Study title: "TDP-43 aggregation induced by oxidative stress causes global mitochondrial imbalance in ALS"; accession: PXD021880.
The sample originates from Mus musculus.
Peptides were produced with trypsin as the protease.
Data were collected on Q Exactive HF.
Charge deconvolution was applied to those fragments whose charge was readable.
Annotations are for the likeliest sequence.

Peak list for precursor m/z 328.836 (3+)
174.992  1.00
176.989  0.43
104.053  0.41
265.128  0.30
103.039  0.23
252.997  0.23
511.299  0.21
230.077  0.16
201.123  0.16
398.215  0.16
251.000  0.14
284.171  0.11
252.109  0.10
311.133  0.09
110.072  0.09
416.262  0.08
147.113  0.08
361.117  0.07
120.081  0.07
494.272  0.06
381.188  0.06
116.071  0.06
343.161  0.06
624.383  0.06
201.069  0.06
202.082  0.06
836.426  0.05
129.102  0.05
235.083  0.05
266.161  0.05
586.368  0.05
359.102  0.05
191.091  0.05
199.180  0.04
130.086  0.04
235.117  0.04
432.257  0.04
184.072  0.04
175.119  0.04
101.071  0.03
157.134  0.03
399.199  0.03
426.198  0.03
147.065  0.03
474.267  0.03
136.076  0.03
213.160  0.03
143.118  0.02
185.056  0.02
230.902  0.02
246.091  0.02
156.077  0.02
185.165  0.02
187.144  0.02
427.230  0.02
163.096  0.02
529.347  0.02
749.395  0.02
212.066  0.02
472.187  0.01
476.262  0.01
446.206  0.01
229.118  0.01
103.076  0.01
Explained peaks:
mz,ion
147.113,y1
284.171,y2
398.215,y3
511.299,y4
624.383,y5
427.230,y7(2+)
246.091,b2
361.117,b3
129.102,y1-H2O
130.086,y1-NH3
266.161,y2-H2O
381.188,y3-NH3
494.272,y4-NH3
836.426,y7-NH3
343.161,NDI internal
104.053,Imm-M
110.072,Imm-H
Possible sequences:
1. MNDILNHK [firm, 99%]
Modified residues: none | Calculated monoisotopic mass: 983.4859 Da | Explained intensity: 28% | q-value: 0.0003 | Species: Mus musculus | Precursor neutral mass: 983.486 Da